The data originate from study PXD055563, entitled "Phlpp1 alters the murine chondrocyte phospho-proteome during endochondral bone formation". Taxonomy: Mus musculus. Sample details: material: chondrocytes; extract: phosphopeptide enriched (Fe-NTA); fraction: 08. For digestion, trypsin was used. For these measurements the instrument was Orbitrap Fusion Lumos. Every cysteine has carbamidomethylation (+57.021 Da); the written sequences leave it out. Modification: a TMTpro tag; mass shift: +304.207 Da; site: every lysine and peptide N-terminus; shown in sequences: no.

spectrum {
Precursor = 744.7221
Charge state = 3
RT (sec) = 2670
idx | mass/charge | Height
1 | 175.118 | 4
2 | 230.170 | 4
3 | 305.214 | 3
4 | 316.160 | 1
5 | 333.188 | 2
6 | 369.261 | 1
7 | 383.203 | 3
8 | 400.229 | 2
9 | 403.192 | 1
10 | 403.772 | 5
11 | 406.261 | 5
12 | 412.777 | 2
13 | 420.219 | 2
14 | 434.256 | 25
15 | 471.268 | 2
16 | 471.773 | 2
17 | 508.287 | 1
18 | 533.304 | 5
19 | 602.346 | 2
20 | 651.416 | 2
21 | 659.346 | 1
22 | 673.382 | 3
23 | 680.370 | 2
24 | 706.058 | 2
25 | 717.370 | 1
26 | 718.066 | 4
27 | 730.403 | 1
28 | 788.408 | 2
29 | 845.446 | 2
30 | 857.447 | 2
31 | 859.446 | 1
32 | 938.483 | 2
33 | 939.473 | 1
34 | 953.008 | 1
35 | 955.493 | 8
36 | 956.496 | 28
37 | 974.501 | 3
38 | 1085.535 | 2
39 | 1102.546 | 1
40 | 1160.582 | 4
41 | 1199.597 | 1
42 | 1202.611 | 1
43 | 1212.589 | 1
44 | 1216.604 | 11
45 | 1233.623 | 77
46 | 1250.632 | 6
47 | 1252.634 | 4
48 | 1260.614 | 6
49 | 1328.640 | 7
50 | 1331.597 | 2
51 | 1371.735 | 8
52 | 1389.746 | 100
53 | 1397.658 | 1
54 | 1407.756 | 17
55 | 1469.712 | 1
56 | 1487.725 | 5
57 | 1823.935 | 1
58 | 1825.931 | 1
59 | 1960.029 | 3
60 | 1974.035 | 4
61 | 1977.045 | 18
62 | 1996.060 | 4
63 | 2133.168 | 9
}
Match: KS(ph)PEQESVSTAPQR - 0.99
Mods: phosphorylation on S2
Monoisotopic mass: 2231.1444 Da
Explained intensity: 8%
Bond coverage: 8 of 13
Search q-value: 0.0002
Source protein: Spartin (Spart, Q8R1X6)
Position in protein: 125-138
Order not fixed by the main ion series: P3-E4, Q5-E6, S7-V8, S9-T10, P12-Q13
Labelled peaks: 1328.640 y12, 403.772 b2-H3PO4++, 175.118 y1, 305.214 intact tag, 383.203 y3-NH3, 845.446 y8, 400.229 y3, 471.268 y4, 659.346 y6, 1102.546 y10, 1397.658 y13-H3PO4, 369.261 b1++